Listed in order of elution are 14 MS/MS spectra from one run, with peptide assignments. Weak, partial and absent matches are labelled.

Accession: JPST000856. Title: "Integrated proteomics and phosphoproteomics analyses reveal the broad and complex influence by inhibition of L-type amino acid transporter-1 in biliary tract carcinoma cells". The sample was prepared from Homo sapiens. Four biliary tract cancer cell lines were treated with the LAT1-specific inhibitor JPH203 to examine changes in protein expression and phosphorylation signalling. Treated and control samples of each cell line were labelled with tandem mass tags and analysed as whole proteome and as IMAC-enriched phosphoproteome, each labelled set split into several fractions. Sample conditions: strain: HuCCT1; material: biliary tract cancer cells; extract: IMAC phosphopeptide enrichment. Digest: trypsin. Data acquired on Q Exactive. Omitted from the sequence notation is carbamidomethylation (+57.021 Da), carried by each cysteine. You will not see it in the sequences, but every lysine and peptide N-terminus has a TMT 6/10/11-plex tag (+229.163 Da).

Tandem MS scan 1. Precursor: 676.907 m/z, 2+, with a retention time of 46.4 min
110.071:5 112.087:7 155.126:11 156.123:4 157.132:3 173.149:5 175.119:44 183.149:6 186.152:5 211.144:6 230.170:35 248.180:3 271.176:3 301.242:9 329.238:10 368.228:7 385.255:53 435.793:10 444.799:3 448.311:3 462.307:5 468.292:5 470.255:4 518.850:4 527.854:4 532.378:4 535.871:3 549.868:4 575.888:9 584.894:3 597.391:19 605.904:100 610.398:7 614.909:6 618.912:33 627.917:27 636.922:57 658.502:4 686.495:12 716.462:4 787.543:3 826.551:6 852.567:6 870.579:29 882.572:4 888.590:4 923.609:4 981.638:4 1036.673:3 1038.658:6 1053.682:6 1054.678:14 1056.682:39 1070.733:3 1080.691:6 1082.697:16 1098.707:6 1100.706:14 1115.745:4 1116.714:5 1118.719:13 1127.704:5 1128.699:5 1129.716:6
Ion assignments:
175.119  y1
385.255  y3
329.238  b1
686.495  b2
787.543  b3
271.176  y2-17
368.228  y3-17
468.292  y4-98
870.579  b4-98
435.793  b4-98^2
301.242  a1
658.502  a2
627.917  precursor-98^2
112.087  immonium R-17
230.170  intact tag
Candidates:
  VKTT(+79.97)PLR: 99%
Bond coverage: 5 of 6
Order not fixed by the main ion series: P5-L6

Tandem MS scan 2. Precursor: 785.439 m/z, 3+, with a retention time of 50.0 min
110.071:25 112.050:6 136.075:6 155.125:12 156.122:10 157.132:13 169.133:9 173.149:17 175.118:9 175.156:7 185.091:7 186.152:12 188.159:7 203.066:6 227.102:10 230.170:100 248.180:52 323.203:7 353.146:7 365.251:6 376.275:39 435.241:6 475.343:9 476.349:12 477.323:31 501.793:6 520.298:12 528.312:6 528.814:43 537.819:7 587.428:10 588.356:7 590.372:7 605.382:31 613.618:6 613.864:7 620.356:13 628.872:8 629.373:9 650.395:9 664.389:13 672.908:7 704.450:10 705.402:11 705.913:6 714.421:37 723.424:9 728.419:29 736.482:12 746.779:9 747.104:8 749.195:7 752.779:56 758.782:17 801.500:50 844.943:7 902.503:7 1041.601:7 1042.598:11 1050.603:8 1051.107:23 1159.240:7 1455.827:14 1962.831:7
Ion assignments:
376.275  y1
477.323  y2
605.382  y3
704.450  y4
801.500  y5
587.428  b1
588.356  y3-17
528.814  b5-98^2
628.872  b7-98^2
664.389  b8-98^2
1455.827  b9-98
728.419  b9-98^2
752.779  precursor-98^3
230.170  intact tag
629.373  b7-98^2+i
Candidates:
  KS(+79.97)REDLSAQPVQTK: 55%
  KSREDLS(+79.97)AQPVQTK: 45%

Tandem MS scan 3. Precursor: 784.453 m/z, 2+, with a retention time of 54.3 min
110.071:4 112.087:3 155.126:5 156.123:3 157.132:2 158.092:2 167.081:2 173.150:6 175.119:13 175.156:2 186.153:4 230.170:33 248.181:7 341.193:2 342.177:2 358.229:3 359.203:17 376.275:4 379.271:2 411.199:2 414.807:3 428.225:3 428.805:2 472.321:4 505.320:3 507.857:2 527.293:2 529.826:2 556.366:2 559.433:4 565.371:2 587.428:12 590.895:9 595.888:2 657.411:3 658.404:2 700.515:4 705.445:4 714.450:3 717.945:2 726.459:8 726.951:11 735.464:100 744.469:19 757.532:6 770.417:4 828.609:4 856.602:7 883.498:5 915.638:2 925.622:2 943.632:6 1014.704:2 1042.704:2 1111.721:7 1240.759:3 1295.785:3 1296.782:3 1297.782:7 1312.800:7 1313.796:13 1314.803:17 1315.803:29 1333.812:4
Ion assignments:
175.119  y1
359.203  y3
587.428  b1
700.515  b2
757.532  b3
856.602  b4
943.632  b5
472.321  b5^2
1042.704  b6
158.092  y1-17
341.193  y3-18
342.177  y3-17
428.225  y4-98
527.293  y5-98
770.417  y8-98
883.498  y9-98
925.622  b5-18
1111.721  b7-98
556.366  b7-98^2
559.433  a1
828.609  a4
915.638  a5
1014.704  a6
735.464  precursor-98^2
112.087  immonium R-17
230.170  intact tag
Candidates:
  KLGVSVS(+79.97)PSR: 99%
Bond coverage: 8 of 9
Order not fixed by the main ion series: P8-S9

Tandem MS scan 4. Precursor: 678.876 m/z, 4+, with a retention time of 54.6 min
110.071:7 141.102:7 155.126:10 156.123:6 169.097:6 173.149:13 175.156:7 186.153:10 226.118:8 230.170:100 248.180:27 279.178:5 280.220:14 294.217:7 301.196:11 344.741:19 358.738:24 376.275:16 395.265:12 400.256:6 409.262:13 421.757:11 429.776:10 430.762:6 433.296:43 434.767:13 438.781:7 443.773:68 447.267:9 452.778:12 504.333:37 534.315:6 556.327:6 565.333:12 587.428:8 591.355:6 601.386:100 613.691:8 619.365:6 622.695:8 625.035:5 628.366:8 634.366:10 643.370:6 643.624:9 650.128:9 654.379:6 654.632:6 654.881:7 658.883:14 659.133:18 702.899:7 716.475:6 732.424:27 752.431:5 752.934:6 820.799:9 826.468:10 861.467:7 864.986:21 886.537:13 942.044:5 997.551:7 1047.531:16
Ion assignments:
376.275  y1
433.296  y2
504.333  y3
601.386  y4
301.196  y4^2
732.424  y5
861.467  y6
1047.531  y8
702.899  y9^2
752.431  y10^2
864.986  y12^2
587.428  b1
294.217  b1^2
716.475  b2
358.738  b2^2
409.262  b3^2
400.256  b3-18^2
886.537  b4-98
443.773  b4-98^2
556.327  b6-98^2
942.044  b11-98^2
654.379  precursor-98^4
141.102  int PA-28
169.097  int PA
226.118  int PQ
230.170  intact tag
654.632  precursor-98^4+i
654.881  precursor-98^4+2i
752.934  y10^2+i
Candidates:
  KETS(+79.97)PQVKGEEMPAGK: 95%
Bond coverage: 13 of 15
Order not fixed by the main ion series: P5-Q6, G9-E10

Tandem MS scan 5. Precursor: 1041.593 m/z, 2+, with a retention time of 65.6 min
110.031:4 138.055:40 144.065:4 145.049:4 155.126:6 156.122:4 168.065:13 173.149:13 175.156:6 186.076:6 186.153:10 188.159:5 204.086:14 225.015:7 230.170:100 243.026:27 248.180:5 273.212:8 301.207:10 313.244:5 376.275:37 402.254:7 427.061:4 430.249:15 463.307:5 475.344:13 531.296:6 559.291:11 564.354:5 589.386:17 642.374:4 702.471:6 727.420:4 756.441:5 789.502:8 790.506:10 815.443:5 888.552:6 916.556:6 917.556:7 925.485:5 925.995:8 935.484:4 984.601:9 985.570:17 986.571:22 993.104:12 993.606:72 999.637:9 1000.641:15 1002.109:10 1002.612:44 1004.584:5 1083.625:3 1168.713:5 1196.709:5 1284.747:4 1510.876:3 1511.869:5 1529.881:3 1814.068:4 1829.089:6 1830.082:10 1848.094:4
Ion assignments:
376.275  y1
475.344  y2
589.386  y3
702.471  y4
789.502  y5
999.637  y7
301.207  b1
430.249  b2
559.291  b3
916.556  b4
985.570  b5-98
273.212  a1
402.254  a2
531.296  a3
888.552  a4
230.170  intact tag
917.556  b4+i
Candidates:
  AEEKS(+79.97)PISINVK: 99%
Bond coverage: 10 of 11
Order not fixed by the main ion series: P6-I7

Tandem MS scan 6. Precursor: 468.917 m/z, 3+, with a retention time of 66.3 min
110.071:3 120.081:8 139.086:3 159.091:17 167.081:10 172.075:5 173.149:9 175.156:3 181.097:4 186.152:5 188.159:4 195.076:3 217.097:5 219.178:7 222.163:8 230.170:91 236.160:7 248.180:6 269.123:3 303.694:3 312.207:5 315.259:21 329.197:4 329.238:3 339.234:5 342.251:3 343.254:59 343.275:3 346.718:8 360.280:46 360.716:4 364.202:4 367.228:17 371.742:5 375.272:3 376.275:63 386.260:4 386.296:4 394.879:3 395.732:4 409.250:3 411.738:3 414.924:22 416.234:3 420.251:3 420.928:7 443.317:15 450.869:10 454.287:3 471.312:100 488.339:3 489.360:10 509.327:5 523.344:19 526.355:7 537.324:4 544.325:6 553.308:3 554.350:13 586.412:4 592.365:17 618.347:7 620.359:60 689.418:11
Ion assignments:
376.275  y1
523.344  y2
343.254  b1
471.312  b2
618.347  b3
592.365  y3-98
689.418  y4-98
454.287  b2-17
554.350  b3-64
315.259  a1
443.317  a2
120.081  immonium F
230.170  intact tag
Candidates:
  LQM(+15.99)PS(+79.97)FK: 99%
Bond coverage: 5 of 6
Order not fixed by the main ion series: P4-S5

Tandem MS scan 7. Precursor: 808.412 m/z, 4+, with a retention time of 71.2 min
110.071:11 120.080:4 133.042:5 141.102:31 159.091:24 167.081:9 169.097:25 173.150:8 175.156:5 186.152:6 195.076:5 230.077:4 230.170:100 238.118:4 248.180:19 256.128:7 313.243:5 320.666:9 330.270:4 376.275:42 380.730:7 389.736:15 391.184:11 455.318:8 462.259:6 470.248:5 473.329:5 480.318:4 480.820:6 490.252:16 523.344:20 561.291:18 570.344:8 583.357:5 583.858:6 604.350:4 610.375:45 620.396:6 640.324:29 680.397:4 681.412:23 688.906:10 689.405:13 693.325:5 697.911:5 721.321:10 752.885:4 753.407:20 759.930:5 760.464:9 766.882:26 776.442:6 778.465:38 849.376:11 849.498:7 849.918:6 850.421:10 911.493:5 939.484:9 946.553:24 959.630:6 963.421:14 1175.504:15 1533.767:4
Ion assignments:
376.275  y1
959.630  y4
480.318  y4^2
640.324  b4
320.666  b4^2
753.407  b5
939.484  b6
470.248  b6^2
583.357  y6-98^2
688.906  y8-98^2
911.493  a6
110.071  immonium H
159.091  immonium W
230.170  intact tag
583.858  y6-98^2+i
689.405  y8-98^2+i
Candidates:
  HGTDLWIDNMSSAVPNHS(+79.97)PEKK: 85%
Bond coverage: 5 of 21
Order not fixed by the main ion series: H1-D4, I7-S18, P19-K21

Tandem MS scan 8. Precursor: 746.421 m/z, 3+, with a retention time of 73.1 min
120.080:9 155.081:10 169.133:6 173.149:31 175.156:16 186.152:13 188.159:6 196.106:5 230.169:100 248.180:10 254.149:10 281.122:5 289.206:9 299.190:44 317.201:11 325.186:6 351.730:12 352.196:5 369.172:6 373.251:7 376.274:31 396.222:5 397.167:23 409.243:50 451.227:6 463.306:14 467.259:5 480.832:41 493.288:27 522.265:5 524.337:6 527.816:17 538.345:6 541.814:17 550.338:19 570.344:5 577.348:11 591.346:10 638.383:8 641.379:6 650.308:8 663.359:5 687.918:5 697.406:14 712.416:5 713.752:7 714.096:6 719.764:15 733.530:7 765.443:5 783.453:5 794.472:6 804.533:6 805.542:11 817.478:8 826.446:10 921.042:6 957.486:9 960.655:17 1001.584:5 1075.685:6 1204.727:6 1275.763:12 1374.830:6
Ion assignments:
376.274  y1
733.530  y2
960.655  y5
480.832  y5^2
1075.685  y6
538.345  y6^2
1204.727  y7
1275.763  y8
638.383  y8^2
1374.830  y9
687.918  y9^2
794.472  y12^2
921.042  y15^2
397.167  b1
650.308  b4
765.443  b7-98
369.172  a1
254.149  int PGV
325.186  int PGVA
396.222  int PGVAA
467.259  int PGVAAA
230.169  intact tag
Candidates:
  S(+79.97)PGVAAAVAEDGGLKK: 99%
Bond coverage: 9 of 15
Order not fixed by the main ion series: P2-V4, G12-L14

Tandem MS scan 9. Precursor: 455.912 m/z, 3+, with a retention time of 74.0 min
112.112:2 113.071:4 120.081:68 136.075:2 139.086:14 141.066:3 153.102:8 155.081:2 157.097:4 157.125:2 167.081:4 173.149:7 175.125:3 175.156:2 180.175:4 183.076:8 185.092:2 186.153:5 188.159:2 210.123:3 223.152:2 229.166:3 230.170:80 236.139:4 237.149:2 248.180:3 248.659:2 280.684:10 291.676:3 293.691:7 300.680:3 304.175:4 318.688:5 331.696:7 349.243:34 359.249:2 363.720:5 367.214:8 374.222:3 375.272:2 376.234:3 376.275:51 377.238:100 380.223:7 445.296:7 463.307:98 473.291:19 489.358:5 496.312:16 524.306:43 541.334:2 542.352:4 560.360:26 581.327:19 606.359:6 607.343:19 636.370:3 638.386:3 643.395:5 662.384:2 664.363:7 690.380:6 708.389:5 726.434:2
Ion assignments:
376.275  y1
463.307  y2
560.360  y3
280.684  y3^2
377.238  b1
524.306  b2
359.249  y1-17
445.296  y2-18
223.152  y2-18^2
542.352  y3-18
643.395  y4-98
607.343  b3-18
708.389  b4-98
349.243  a1
496.312  a2
157.097  int PS-28
167.081  int PS-18
185.092  int PS
120.081  immonium F
230.170  intact tag
Candidates:
  FFTT(+79.97)PSK: 60%
  FFT(+79.97)TPSK: 35%

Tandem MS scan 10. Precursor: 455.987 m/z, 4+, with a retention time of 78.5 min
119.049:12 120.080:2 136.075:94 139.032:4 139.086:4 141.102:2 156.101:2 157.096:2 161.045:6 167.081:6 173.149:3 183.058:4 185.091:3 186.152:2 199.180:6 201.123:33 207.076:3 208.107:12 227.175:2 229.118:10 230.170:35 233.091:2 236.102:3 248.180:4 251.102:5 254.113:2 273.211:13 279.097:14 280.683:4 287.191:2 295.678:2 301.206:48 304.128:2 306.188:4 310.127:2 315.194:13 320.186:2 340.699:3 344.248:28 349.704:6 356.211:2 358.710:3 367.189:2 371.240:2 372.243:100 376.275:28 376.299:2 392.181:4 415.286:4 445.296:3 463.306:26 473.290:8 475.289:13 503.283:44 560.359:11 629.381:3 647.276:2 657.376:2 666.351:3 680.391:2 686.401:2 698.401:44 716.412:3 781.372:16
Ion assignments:
376.275  y1
463.306  y2
560.359  y3
280.683  y3^2
301.206  b1
372.243  b2
503.283  b3
666.351  b4
781.372  b5
445.296  y2-18
629.381  y4-98
315.194  y4-98^2
716.412  y5-98
358.710  y5-98^2
273.211  a1
344.248  a2
475.289  a3
157.096  int PS-28
167.081  int PS-18
185.091  int PS
199.180  int II-28
201.123  int IS
227.175  int II
229.118  int DI
251.102  int YD-28
279.097  int YD
392.181  int YDI
136.075  immonium Y
230.170  intact tag
Candidates:
  AAMYDIISS(+79.97)PSK: 95%
Bond coverage: 8 of 11
Order not fixed by the main ion series: I6-S9

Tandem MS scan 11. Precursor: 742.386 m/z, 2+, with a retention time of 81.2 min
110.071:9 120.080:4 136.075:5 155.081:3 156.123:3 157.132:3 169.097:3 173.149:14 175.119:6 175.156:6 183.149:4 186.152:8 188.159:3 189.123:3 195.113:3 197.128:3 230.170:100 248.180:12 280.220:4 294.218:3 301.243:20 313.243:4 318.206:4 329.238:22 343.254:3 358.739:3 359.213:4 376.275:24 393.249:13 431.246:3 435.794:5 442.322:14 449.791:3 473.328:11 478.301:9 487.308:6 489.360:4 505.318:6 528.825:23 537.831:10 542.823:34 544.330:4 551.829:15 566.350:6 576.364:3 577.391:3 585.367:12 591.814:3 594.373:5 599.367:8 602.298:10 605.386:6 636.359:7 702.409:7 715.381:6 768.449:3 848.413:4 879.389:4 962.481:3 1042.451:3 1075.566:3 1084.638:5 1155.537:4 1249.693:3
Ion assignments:
376.275  y1
505.318  y2
636.359  y3
879.389  y4
1042.451  y5
1155.537  y6
329.238  b1
442.322  b2
605.386  b3
848.413  b4
487.308  y2-18
301.243  a1
577.391  a3
136.075  immonium Y
230.170  intact tag
Candidates:
  VLYY(+79.97)MEK: 99%
Bond coverage: 6 of 6
Order not fixed by the main ion series: none

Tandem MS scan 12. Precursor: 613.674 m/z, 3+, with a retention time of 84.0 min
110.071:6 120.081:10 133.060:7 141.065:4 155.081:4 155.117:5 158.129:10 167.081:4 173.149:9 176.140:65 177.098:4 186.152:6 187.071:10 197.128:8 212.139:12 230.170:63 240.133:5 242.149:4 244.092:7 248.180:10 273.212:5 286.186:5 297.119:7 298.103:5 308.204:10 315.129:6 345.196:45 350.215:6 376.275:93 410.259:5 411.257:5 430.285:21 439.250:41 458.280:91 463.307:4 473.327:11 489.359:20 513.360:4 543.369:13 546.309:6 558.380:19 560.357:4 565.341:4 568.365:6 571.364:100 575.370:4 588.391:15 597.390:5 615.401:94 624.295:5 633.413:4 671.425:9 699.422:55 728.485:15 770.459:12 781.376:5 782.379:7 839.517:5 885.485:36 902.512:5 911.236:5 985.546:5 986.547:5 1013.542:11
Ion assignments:
376.275  y1
489.359  y2
345.196  b1
458.280  b2
571.364  b3
699.422  b4
770.459  b5
885.485  b6
1013.542  b7
558.380  y3-98
615.401  y4-98
308.204  y4-98^2
728.485  y5-98
430.285  a2
543.369  a3
671.425  a4
985.546  a7
187.071  int AD
242.149  int LQ
244.092  int DQ
315.129  int QAD
230.170  intact tag
986.547  a7+i
Candidates:
  DLLQADQLGS(+79.97)LK: 99%
Bond coverage: 9 of 11
Order not fixed by the main ion series: L8-S10

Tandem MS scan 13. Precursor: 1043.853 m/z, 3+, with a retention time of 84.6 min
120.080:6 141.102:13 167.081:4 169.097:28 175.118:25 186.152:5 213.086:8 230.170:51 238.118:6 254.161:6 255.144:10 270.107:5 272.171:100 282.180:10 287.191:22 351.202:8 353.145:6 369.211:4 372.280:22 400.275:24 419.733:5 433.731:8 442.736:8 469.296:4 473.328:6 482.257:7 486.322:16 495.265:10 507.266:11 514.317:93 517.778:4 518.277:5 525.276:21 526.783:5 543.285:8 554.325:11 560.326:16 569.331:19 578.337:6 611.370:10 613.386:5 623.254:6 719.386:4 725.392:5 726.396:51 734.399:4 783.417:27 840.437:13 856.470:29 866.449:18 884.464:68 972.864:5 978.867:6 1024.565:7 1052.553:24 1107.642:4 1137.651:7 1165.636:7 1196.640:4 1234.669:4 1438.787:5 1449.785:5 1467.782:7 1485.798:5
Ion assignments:
175.118  y1
272.171  y2
623.254  y5
287.191  b1
400.275  b2
514.317  b3
611.370  b4
726.396  b5
783.417  b6
884.464  b7
1052.553  b9
1165.636  b10
254.161  y2-18
255.144  y2-17
525.276  y5-98
1137.651  y9-98
569.331  y9-98^2
1485.798  y13-98
866.449  b7-18
1234.669  b11-98
372.280  a2
486.322  a3
856.470  a7
1024.565  a9
141.102  int PA-28
169.097  int PA
213.086  int PD
270.107  int PDG
282.180  int PAL
613.386  int PASK
120.080  immonium F
230.170  intact tag
Candidates:
  GLNPDGTPALS(+79.97)TLGGFSPASKPSS(+79.97)PR: 40%
  GLNPDGTPALSTLGGFS(+79.97)PASKPSS(+79.97)PR: 30%
  GLNPDGTPALST(+79.97)LGGFSPASKPSS(+79.97)PR: 20%

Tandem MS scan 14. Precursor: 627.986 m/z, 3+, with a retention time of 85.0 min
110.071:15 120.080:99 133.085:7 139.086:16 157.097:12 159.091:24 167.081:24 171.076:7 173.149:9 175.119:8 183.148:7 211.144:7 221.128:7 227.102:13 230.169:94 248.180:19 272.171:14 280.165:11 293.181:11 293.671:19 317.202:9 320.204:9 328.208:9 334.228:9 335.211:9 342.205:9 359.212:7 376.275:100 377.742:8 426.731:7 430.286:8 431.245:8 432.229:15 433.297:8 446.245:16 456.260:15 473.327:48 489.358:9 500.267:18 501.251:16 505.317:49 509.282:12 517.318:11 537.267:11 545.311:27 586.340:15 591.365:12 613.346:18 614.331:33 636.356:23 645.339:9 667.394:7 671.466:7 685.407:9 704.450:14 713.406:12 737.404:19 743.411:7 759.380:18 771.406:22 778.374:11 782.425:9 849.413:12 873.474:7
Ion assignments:
376.275  y1
505.317  y2
636.356  y3
737.404  y4
317.202  b1
431.245  b2
500.267  b3-98
613.346  b4-98
120.080  immonium F
230.169  intact tag
Candidates:
  SNS(+79.97)LVSTFTMEK: 60%
  SNSLVS(+79.97)TFTMEK: 30%
  SNSLVST(+79.97)FTMEK: 10%